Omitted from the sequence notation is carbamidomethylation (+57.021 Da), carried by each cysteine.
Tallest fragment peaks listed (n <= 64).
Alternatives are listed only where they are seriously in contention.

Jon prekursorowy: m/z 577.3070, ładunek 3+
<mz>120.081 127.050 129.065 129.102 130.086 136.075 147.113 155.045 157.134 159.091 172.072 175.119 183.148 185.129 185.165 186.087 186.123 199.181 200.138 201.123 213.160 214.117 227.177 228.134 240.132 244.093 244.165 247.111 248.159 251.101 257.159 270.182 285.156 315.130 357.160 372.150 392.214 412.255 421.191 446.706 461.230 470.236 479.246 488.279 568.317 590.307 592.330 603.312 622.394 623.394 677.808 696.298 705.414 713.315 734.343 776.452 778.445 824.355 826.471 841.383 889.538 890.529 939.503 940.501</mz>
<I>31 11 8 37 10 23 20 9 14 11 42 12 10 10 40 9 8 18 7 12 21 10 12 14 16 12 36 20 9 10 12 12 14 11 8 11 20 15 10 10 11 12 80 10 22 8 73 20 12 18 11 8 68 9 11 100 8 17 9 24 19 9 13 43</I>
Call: GNINADQQIALISGSTK 0.99
PTMs: none; Chemical formula: C72H124N22O27; Precursor error: -0.8 ppm; Share of listed intensity explained: 58%; Bonds covered: 12 of 16; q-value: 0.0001; Protein match: 3-hydroxyacyl-CoA dehydrogenase (PSYICH_LOCUS10169, A0A9P0D389); Protein positions: 61-77; Order not shown by the fragments: G1-N2, N4-A5, D6-Q7, G14-S15
Peak identities:
- 129.10: y1-H2O
- 130.09: y1-NH3
- 147.11: y1
- 155.05: b2-NH3
- 157.13: int IA-CO
- 172.07: b2
- 185.13: int IA
- 186.09: int NA
- 199.18: int LI-CO
- 200.14: int NI-CO
- 201.12: int IS
- 227.18: int LI
- 228.13: int NI
- 244.09: int DQ
- 248.16: y2
- 257.16: a3
- 285.16: b3
- 315.13: int ADQ
- 372.15: int DQQ
- 392.21: y4
- 470.24: b5
- 479.25: y5
- 592.33: y6
- 696.30: b7-NH3
- 705.41: y7
- 713.32: b7
- 776.45: y8
- 824.36: b8-NH3
- 841.38: b8
- 889.54: y9
Probable second peptide in the scan: VLGMEPLPAPK, charge 2, m/z 576.33; its peaks: b2 213.16, y2 244.17, b3 270.18, y4 412.26, y6 622.39, y9 939.50

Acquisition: Species: Psylliodes chrysocephalus. Proteolysis: trypsin. Fragmentation by HCD; spectra measured on Q Exactive.